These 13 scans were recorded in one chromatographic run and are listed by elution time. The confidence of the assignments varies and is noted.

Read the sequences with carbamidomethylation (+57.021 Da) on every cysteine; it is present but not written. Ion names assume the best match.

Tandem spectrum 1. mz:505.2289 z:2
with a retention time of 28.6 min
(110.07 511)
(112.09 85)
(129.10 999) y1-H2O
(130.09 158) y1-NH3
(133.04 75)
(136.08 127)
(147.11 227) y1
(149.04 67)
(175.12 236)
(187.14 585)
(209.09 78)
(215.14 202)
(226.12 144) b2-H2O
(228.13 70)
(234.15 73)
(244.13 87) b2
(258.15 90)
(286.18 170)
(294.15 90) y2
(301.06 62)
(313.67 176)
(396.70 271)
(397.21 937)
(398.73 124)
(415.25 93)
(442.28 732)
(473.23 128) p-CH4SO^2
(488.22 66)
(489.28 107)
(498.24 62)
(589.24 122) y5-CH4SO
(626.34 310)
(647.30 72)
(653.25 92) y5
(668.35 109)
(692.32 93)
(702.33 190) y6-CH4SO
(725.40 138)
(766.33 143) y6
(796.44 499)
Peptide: DKLDDEM(ox)K [probable]

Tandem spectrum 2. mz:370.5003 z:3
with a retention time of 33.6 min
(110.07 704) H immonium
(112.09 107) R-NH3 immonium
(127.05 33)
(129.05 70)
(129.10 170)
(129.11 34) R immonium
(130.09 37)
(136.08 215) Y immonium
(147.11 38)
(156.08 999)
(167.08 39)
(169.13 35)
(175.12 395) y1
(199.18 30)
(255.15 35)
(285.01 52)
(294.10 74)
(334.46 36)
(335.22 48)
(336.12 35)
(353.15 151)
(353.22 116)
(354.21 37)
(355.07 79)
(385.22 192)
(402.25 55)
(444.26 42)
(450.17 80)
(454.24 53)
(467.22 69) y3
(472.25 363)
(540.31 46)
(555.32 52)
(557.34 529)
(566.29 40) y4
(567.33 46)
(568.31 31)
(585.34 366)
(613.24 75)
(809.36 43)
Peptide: QMM(ox)HVYER [possible] or QM(ox)MHVYER [unlikely]
The doubt is over which residue is modified.

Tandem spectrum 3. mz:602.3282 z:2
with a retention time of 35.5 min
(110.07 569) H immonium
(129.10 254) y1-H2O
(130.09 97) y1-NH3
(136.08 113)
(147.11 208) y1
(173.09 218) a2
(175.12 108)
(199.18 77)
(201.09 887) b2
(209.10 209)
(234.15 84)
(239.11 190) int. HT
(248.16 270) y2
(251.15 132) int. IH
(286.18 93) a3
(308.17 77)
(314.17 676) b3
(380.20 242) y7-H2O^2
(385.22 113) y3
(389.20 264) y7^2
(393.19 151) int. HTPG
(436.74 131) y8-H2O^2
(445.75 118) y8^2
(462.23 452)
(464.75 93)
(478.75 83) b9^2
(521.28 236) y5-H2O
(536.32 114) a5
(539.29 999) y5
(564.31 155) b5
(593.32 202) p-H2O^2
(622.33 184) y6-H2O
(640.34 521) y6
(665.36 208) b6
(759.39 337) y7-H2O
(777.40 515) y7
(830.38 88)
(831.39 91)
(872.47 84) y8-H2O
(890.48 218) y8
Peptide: AEIIHTPGHTK [confident]

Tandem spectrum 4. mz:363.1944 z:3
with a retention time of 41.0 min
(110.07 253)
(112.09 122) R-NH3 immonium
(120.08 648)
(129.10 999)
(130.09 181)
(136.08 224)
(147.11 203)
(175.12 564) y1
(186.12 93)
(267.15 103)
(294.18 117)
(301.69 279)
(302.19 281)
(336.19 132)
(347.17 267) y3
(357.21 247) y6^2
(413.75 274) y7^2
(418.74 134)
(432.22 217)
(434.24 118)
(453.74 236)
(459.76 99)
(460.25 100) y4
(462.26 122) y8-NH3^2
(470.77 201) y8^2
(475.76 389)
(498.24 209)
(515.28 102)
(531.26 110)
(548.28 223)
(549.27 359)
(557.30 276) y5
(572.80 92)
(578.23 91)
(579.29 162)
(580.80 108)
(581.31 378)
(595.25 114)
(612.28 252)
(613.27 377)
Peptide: M(ox)NLRPLGDR [confident]

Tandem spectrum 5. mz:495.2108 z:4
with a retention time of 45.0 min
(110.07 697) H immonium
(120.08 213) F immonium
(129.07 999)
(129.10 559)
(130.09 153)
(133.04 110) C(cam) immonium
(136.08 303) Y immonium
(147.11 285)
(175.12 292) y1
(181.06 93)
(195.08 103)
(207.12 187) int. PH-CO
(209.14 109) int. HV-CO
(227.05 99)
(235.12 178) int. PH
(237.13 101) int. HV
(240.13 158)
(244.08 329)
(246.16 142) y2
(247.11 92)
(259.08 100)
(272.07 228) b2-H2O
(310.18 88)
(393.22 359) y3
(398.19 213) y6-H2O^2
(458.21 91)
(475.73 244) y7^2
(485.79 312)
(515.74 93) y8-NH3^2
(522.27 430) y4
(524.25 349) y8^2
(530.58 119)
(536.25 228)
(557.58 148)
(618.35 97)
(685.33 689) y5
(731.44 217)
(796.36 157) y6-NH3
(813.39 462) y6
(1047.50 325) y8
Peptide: ECEM(ox)EHVPHQYEFAR [confident]

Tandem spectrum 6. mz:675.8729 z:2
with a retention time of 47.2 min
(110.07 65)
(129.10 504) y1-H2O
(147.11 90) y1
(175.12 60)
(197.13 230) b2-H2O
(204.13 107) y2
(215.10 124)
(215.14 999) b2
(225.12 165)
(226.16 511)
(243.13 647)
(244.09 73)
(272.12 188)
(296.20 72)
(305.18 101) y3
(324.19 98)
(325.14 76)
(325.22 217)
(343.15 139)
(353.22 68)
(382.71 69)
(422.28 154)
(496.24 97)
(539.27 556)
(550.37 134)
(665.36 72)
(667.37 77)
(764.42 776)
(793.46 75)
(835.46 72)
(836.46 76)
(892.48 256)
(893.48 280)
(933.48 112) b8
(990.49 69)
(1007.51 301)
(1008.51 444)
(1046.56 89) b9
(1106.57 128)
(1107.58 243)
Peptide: ITNRYEGVLTGK [probable]

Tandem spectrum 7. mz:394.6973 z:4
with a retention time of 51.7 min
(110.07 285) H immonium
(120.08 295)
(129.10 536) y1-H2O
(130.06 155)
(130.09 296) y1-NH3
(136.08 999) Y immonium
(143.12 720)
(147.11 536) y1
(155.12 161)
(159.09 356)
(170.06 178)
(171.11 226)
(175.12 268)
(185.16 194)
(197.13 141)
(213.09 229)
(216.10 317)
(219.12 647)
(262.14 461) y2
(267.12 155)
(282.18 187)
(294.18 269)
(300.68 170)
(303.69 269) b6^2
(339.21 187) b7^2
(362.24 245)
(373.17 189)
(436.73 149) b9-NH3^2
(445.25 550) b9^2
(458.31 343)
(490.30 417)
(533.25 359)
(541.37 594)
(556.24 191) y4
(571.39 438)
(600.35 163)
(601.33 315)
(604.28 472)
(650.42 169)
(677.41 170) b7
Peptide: KGGLLHAPDMYMDK [probable]

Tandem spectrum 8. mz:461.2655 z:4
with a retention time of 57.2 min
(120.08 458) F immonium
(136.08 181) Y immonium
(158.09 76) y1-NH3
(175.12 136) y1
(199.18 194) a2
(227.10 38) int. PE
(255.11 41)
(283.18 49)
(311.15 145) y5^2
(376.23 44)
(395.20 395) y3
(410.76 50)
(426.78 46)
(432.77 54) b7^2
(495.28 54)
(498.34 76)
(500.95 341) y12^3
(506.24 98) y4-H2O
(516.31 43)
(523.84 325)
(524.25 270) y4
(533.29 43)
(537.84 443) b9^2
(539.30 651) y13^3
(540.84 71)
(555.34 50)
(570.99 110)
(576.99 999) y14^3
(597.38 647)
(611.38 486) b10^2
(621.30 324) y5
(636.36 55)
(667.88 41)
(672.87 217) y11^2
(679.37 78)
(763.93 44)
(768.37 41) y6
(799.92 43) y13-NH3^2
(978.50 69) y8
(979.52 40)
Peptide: LIDRPIRPLFPEGYR [confident]

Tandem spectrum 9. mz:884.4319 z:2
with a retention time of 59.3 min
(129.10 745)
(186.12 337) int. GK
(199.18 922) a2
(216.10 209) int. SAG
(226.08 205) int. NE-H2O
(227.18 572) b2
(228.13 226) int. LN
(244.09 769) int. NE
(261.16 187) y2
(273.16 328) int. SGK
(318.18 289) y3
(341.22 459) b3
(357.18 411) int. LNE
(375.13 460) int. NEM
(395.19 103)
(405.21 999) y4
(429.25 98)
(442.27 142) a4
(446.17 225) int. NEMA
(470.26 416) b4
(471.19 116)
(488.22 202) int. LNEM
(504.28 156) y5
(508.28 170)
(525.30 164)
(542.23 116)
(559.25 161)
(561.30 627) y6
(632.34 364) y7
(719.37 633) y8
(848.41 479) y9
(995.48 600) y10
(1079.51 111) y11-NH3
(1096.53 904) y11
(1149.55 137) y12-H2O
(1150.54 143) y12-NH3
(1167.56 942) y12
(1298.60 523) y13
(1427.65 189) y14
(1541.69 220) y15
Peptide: ILNEMATFESAGVSGKN [confident]

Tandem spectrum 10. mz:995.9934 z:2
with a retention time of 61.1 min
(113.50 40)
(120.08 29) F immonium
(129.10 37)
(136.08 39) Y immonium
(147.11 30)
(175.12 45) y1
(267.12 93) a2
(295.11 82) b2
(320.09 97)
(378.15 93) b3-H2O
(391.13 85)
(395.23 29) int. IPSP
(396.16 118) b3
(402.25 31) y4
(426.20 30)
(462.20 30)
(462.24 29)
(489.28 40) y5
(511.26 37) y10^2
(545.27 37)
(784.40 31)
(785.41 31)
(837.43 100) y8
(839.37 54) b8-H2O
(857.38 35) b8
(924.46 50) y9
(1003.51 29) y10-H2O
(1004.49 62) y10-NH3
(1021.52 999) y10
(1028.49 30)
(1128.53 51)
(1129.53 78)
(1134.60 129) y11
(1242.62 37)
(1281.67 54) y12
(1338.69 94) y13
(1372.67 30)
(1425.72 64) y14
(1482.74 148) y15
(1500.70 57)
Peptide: MYTLGSGFIPSPNHSGGLR [confident]

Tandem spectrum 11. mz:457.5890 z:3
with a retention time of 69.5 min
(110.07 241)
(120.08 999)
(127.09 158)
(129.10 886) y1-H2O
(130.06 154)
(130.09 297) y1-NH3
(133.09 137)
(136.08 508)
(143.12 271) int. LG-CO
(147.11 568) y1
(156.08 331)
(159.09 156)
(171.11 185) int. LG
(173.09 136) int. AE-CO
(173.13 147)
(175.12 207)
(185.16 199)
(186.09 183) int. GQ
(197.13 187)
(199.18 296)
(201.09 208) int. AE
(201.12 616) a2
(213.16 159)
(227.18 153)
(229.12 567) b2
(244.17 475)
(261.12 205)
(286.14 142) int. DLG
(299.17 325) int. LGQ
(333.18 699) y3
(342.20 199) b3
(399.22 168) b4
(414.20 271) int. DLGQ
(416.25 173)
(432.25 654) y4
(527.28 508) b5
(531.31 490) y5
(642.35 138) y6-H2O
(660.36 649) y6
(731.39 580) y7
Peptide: IDLGQIAEVVGEK [confident]

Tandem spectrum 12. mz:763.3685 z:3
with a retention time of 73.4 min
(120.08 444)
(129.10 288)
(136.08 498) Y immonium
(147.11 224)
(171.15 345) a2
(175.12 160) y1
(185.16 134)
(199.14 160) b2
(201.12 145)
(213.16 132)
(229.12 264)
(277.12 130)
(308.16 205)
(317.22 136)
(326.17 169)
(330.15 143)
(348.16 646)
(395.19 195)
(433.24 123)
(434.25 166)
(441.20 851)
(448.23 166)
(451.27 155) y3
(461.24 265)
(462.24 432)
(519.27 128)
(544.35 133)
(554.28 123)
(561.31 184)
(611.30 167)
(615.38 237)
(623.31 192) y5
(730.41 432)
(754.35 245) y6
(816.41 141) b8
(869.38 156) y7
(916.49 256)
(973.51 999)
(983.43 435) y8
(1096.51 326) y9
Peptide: VVSSSENLYNVLNDMGDLYR [probable]

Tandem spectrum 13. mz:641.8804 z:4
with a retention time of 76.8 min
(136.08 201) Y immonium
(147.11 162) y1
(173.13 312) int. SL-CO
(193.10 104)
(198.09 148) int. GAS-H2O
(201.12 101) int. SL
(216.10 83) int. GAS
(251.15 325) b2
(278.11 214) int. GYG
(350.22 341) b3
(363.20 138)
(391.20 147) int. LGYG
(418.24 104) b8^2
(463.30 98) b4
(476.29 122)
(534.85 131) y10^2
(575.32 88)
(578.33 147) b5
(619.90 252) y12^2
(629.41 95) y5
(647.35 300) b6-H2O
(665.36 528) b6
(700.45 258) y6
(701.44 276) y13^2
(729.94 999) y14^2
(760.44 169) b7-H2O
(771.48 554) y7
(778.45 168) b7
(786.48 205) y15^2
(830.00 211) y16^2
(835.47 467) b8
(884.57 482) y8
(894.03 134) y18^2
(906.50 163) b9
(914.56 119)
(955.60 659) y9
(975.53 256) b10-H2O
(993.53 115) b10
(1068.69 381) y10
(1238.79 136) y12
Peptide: IHVIDSLGASLGYGLLALAANRLVK [confident]

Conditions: The proteins were cleaved with trypsin. Precursors were fragmented using HCD; instrument: Orbitrap Exploris 480.